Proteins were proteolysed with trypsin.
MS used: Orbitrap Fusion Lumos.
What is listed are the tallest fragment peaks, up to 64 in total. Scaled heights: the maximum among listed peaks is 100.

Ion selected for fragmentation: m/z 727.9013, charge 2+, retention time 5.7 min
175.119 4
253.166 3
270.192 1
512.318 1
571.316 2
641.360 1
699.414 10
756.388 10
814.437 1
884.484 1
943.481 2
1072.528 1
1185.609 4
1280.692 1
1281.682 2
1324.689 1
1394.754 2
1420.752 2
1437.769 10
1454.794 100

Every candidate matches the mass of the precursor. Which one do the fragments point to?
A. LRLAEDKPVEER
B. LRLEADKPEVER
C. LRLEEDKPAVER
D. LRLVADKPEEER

Candidate C.

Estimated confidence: very high
Fragment assignments: 175.12: y_1, 571.32: y_5, 699.41: y_6, 814.44: y_7, 943.48: y_8, 1072.53: y_9, 1185.61: y_10, 270.19: b_2, 512.32: b_4, 641.36: b_5, 756.39: b_6, 884.48: b_7, 1280.69: b_11, 1324.69: y_11-17, 253.17: b_2-17, 1454.79: precursor